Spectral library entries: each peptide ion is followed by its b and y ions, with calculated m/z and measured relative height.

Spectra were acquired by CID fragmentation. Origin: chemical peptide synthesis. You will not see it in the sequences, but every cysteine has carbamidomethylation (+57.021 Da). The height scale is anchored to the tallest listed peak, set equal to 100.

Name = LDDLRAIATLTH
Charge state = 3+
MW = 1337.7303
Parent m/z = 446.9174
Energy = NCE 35
mz,abundance,label
156.077,4,y1
185.608,5,y3²⁺
229.118,23,b2
236.132,2,y4²⁺
257.124,4,y2
271.650,2,y5²⁺
307.169,2,b5²⁺
328.192,6,y6²⁺
342.687,9,b6²⁺
344.145,9,b3
363.711,3,y7²⁺
370.208,6,y3
399.229,26,b7²⁺
434.748,35,b8²⁺
441.761,2,y8²⁺
471.256,18,y4
485.272,3,b9²⁺
498.303,28,y9²⁺
542.293,42,y5
555.817,100,y10²⁺
592.338,3,b11²⁺
613.330,99,b5
655.377,1,y6
684.367,8,b6
797.452,4,b7
868.489,2,b8
//

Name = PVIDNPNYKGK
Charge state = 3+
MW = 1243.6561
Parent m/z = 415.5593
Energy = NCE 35
mz,abundance,label
147.113,3,y1
197.128,7,b2
204.134,18,y2
305.171,8,y5²⁺
310.213,4,b3
353.698,100,y6²⁺
425.239,12,b4
468.233,3,y8²⁺
495.293,11,y4
521.272,8,b9²⁺
524.775,10,y9²⁺
539.282,50,b5
549.783,6,b10²⁺
574.309,6,y10²⁺
609.336,15,y5
636.335,19,b6
706.388,4,y6
913.441,1,b8
//

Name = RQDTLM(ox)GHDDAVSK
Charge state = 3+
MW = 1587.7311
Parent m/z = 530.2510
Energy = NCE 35
mz,abundance,label
234.145,27,y2
386.185,27,y7²⁺
400.194,40,b3
404.250,33,y4
414.696,20,y8²⁺
478.224,20,b8²⁺
488.214,33,y9²⁺
501.242,20,b4
519.277,20,y5
535.738,7,b9²⁺
593.251,100,b10²⁺
595.280,53,y11²⁺
614.326,67,b5
628.770,93,b11²⁺
634.304,47,y6
678.304,80,b12²⁺
721.820,40,b13²⁺
761.361,20,b6
771.363,13,y7
818.383,13,b7
828.385,40,y8
//

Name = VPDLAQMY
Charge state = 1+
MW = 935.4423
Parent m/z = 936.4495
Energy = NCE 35
mz,abundance,label
312.155,4,b3
313.122,6,y2
425.239,11,b4
441.180,4,y3
496.277,22,b5
512.217,2,y4
624.335,70,b6
625.301,5,y5
755.376,100,b7
837.381,17,y7
//

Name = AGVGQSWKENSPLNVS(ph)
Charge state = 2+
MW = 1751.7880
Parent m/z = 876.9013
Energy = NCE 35
mz,abundance,label
285.156,5,b4
399.128,11,y3
413.214,7,b5
472.235,2,b9²⁺
500.246,5,b6
512.212,5,y4
609.264,60,y5
627.282,4,y10²⁺
670.798,5,y11²⁺
677.841,13,b13²⁺
686.326,12,b7
696.296,30,y6
734.827,43,y12²⁺
763.338,9,y13²⁺
784.397,100,b15²⁺
810.339,36,y7
812.872,13,y14²⁺
814.421,35,b8
841.383,11,y15²⁺
939.382,6,y8
943.463,15,b9
1057.506,26,b10
1067.477,15,y9
1144.538,55,b11
1241.591,1,b12
1253.556,9,y10
1340.588,14,y11
1354.675,22,b13
1468.718,9,b14
//

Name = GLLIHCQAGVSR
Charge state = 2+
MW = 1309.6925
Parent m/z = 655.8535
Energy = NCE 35
mz,abundance,label
262.151,6,y2
284.197,20,b3
347.689,3,b6²⁺
361.219,1,y3
389.187,3,y7²⁺
397.281,10,b4
418.241,9,y4
447.237,2,b8²⁺
457.717,69,y8²⁺
489.278,17,y5
514.259,23,y9²⁺
525.282,8,b10²⁺
534.340,22,b5
568.798,4,b11²⁺
570.801,40,y10²⁺
617.337,22,y6
627.343,40,y11²⁺
694.370,12,b6
777.367,74,y7
822.429,13,b7
893.466,11,b8
914.426,100,y8
950.488,3,b9
1027.510,23,y9
1049.556,13,b10
1136.588,5,b11
1140.594,4,y10
//

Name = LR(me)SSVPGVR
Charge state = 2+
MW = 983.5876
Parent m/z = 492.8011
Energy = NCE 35
mz,abundance,label
175.119,35,y1
214.634,3,y4²⁺
229.640,3,b4²⁺
264.169,2,y5²⁺
274.187,2,y2
279.174,4,b5²⁺
284.208,54,b2
307.685,24,y6²⁺
327.700,2,b6²⁺
331.209,4,y3
351.201,23,y7²⁺
356.211,4,b7²⁺
371.240,13,b3
405.745,10,b8²⁺
428.262,100,y4
436.259,22,y8²⁺
458.272,10,b4
527.330,16,y5
557.341,68,b5
614.362,32,y6
654.393,2,b6
701.394,96,y7
711.415,28,b7
810.483,68,b8
//

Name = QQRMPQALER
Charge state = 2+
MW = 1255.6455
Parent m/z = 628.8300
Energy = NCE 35
mz,abundance,label
257.124,5,b2
304.162,5,y2
357.201,5,y6²⁺
385.192,18,b6²⁺
413.226,18,b3
417.246,11,y3
420.711,8,b7²⁺
477.253,3,b8²⁺
488.283,16,y4
500.771,66,y8²⁺
541.774,11,b9²⁺
544.266,18,b4
564.801,13,y9²⁺
616.341,5,y5
713.394,100,y6
769.377,16,b6
840.414,11,b7
844.435,50,y7
953.499,21,b8
1000.536,3,y8
1082.541,66,b9
//

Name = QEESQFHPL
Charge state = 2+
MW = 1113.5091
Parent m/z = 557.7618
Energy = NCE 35
mz,abundance,label
229.155,38,y2
258.108,5,b2
321.174,2,y5²⁺
366.214,37,y3
387.151,11,b3
429.211,22,y7²⁺
443.688,26,b7²⁺
474.183,9,b4
492.215,17,b8²⁺
493.733,36,y8²⁺
513.282,100,y4
602.242,6,b5
641.341,32,y5
728.373,39,y6
749.310,8,b6
857.415,14,y7
886.369,84,b7
986.458,13,y8
//

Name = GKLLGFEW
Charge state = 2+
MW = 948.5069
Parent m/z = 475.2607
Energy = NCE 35
mz,abundance,label
186.124,10,b2
205.097,47,y1
299.208,9,b3
334.140,45,y2
373.216,7,b7²⁺
412.292,100,b4
446.750,19,y7²⁺
469.313,14,b5
481.208,3,y3
538.230,88,y4
616.382,41,b6
651.314,13,y5
745.424,71,b7
764.398,18,y6
//

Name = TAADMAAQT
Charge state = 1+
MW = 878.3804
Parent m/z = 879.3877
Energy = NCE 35
mz,abundance,label
359.156,2,b4
390.198,6,y4
490.197,9,b5
521.239,4,y5
561.234,24,b6
632.271,46,b7
636.266,4,y6
707.303,9,y7
760.329,100,b8
778.340,2,y8
//

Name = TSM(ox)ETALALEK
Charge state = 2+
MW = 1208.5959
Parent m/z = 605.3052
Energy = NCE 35
mz,abundance,label
189.087,2,b2
276.155,6,y2
336.122,3,b3
389.239,14,y3
460.277,24,y4
465.165,7,b4
511.265,100,y9²⁺
554.781,16,y10²⁺
566.213,6,b5
573.361,27,y5
637.250,5,b6
644.398,18,y6
745.445,26,y7
750.334,7,b7
821.371,7,b8
874.488,32,y8
934.455,8,b9
1021.523,18,y9
1063.498,6,b10
//